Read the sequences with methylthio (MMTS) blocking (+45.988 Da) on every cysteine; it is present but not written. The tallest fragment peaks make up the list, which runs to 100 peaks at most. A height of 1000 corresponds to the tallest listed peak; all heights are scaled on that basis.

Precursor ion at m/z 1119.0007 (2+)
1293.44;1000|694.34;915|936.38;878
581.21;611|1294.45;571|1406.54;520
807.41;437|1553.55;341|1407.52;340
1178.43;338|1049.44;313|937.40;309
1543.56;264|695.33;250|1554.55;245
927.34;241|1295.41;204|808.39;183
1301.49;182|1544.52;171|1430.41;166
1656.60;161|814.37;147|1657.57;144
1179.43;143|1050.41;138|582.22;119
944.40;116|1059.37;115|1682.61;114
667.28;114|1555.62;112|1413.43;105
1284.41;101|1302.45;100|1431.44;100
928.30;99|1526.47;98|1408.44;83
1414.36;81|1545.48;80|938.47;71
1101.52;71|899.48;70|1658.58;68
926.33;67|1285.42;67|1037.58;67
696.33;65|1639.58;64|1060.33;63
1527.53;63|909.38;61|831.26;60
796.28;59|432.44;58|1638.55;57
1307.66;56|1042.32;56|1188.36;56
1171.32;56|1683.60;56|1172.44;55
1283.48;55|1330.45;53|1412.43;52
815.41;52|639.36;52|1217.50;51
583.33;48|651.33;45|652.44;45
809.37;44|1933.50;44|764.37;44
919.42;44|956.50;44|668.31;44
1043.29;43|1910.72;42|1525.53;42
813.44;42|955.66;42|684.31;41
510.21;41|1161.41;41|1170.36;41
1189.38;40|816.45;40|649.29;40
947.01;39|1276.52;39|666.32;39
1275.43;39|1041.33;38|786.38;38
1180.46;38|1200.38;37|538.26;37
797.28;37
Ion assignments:
| m/z | ion |
|---|---|
| 538.26 | b5-NH3 |
| 581.21 | y4 |
| 582.22 | y4 M+1 |
| 666.32 | b6-H2O |
| 667.28 | b6-NH3 |
| 668.31 | b6-NH3 M+1 |
| 684.31 | b6 |
| 694.34 | y5 |
| 695.33 | y5 M+1 |
| 807.41 | y6 |
| 808.39 | y6 M+1 |
| 814.37 | b7-NH3 |
| 815.41 | b7-NH3 M+1 |
| 831.26 | b7 |
| 926.33 | b8-H2O |
| 927.34 | b8-NH3 or y15^2 |
| 936.38 | y7 |
| 937.40 | y7 M+1 |
| 944.40 | b8 |
| 1037.58 | y17^2 |
| 1041.33 | b9-H2O |
| 1042.32 | b9-NH3 |
| 1043.29 | b9-NH3 M+1 |
| 1049.44 | y8 |
| 1050.41 | y8 M+1 |
| 1059.37 | b9 |
| 1060.33 | b9 M+1 |
| 1161.41 | y9-NH3 |
| 1170.36 | b10-H2O |
| 1171.32 | b10-NH3 |
| 1178.43 | y9 |
| 1179.43 | y9 M+1 |
| 1188.36 | b10 |
| 1189.38 | b10 M+1 |
| 1275.43 | y10-H2O |
| 1276.52 | y10-NH3 |
| 1283.48 | b11-H2O |
| 1284.41 | b11-NH3 |
| 1285.42 | b11-NH3 M+1 |
| 1293.44 | y10 |
| 1294.45 | y10 M+1 |
| 1301.49 | b11 |
| 1302.45 | b11 M+1 |
| 1406.54 | y11 |
| 1407.52 | y11 M+1 |
| 1412.43 | b12-H2O |
| 1413.43 | b12-NH3 |
| 1414.36 | b12-NH3 M+1 |
| 1430.41 | b12 |
| 1431.44 | b12 M+1 |
| 1525.53 | b13-H2O |
| 1526.47 | b13-NH3 |
| 1527.53 | b13-NH3 M+1 |
| 1543.56 | b13 |
| 1544.52 | b13 M+1 |
| 1553.55 | y12 |
| 1554.55 | y12 M+1 |
| 1638.55 | b14-H2O |
| 1639.58 | b14-NH3 |
| 1656.60 | b14 |
| 1657.57 | b14 M+1 |
| 1682.61 | y13 |
| 1683.60 | y13 M+1 |
| 1910.72 | y16 |
Peptide: YYGGNEFIDEIEILCQER, probability 99%
Modified residues: only the fixed ones
Molecular formula: C98H145N23O33S2
Monoisotopic mass: 2235.9817 Da
Error: +2.3 ppm
Bonds covered: 12 of 17
Protein: Serine hydroxymethyltransferase (BEMITA_LOCUS12889, A0A7S5HGG8)
Protein's organism: Bemisia tabaci
Neutral mass: 2235.987 Da
Stretches of unproven order: G3-N5, C15-R18

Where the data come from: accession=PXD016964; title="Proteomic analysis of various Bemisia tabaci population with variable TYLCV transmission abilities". In terms of species, the sample is from Bemisia tabaci. Sample conditions: material: whole adult insects; medium: cotton seedlings. Proteins were digested with trypsin. Instrument for these spectra: LTQ Orbitrap Velos. MS2 resolution: low (0.5 m/z tolerance).